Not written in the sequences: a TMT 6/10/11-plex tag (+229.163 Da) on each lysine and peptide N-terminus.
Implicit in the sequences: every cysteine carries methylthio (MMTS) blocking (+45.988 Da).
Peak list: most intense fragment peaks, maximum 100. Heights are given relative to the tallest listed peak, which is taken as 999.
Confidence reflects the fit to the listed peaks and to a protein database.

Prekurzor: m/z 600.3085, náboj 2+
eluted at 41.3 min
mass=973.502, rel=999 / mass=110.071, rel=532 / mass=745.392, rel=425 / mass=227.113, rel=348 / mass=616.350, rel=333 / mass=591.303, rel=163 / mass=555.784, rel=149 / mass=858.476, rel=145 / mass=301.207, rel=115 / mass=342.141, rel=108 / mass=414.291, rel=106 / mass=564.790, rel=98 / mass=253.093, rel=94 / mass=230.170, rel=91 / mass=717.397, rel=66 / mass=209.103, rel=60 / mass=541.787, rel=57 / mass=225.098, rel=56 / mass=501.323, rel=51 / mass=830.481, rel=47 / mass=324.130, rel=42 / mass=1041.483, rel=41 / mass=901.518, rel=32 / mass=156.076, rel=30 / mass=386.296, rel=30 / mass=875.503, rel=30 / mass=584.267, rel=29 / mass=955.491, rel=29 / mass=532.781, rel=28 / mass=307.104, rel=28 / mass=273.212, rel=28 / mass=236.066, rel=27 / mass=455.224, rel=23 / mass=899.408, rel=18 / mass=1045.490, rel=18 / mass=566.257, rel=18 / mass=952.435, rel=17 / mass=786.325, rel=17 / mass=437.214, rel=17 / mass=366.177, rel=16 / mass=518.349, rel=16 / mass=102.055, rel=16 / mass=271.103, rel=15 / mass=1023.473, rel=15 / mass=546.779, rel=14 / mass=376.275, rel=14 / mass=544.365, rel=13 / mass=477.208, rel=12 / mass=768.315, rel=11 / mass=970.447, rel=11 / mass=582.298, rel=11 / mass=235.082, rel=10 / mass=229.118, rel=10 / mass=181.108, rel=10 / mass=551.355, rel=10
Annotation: 227.113 y2; 342.141 y3; 455.224 y4; 584.267 y5; 786.325 y7; 899.408 y8; 301.207 b1; 414.291 b2; 501.323 b3; 616.350 b4; 745.392 b5; 858.476 b6; 973.502 b7; 555.784 b8++; 209.103 y2-H2O; 324.130 y3-H2O; 437.214 y4-H2O; 566.257 y5-H2O; 768.315 y7-H2O; 955.491 b7-H2O; 546.779 b8-H2O++; 273.212 a1; 386.296 a2; 717.397 a5; 830.481 a6; 591.303 prec-H2O++; 225.098 DH-CO internal; 229.118 LD internal; 253.093 DH internal; 366.177 LDH internal; 102.055 E immonium; 110.071 H immonium; 230.170 cleaved tag
Top hit: AISDELDHA
Probability: 99%
Modifications: only the fixed ones; Calculated monoisotopic mass: 1198.6033 Da; Error: -0.7 ppm; Matched intensity: 89%; Cleavages seen: 8 of 8; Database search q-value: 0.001; Protein match: Tropomyosin alpha-3 chain (Tpm3, P21107); Position in protein: 270-278; Protein's organism: Mus musculus; Order not shown by the fragments: none

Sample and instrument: The sample was sourced from Mus musculus. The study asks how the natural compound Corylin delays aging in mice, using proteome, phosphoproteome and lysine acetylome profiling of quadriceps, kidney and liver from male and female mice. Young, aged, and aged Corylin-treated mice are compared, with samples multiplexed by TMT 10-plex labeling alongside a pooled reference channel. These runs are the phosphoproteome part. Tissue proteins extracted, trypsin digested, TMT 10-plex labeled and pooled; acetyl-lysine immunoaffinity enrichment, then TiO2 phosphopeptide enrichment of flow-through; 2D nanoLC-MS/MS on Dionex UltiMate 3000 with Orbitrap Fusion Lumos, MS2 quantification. Sample details: strain: C57BL/6J; material: quadriceps muscle; extract: TiO2 phosphopeptide enrichment (acetyl-lysine flow-through); sex: female; mixed groups: young, aged, aged + Corylin, pooled reference. Digestion of the proteins employed trypsin. Source instrument: Orbitrap Fusion Lumos.